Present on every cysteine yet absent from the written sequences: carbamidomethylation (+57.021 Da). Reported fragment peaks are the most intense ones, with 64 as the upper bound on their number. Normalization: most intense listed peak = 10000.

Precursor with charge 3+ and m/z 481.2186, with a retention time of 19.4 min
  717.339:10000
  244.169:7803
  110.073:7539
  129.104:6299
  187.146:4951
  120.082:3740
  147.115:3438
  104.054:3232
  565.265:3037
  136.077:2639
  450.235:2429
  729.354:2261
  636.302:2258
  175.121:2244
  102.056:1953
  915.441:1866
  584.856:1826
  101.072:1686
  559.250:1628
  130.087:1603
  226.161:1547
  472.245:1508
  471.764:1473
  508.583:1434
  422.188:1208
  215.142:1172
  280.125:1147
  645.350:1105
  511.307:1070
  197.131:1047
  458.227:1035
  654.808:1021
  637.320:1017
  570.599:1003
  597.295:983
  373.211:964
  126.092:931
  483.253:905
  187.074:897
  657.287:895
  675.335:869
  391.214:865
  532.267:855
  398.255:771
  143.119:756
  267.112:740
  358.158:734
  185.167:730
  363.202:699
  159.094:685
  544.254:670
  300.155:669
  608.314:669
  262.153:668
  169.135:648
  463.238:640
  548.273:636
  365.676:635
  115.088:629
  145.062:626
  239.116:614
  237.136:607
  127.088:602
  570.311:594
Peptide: GYHVSMMADSTSR (very high, 99%)
Mods: none | Elemental formula: C58H92N18O21S2 | Mass error: +14.8 ppm | Explained intensity: 24% | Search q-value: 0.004 | Protein match: V-type proton ATPase catalytic subunit A (ATP6V1A, P38606) | Protein positions: 341-353 | Neutral mass: 1440.634 Da | Cleavage: one end was not made by the enzyme | Residues the ladder does not order: G1-H3, V4-S5
Fragment matches: 110.073 -> Imm-H | 104.054 -> Imm-M | 565.265 -> y5 | 136.077 -> Imm-Y | 450.235 -> y4 | 636.302 -> y6 | 175.121 -> y1 | 657.287 -> b6-H2O | 358.158 -> b3 | 363.202 -> y3 | 544.254 -> b5 | 262.153 -> y2

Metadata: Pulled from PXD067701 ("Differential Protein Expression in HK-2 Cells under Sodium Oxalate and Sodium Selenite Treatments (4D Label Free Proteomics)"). Sample source (organism): Homo sapiens. Recorded for this sample: strain: HK-2; material: cells. The proteins underwent trypsin digestion. Peptides were fragmented with HCD and the spectra were recorded on Q Exactive.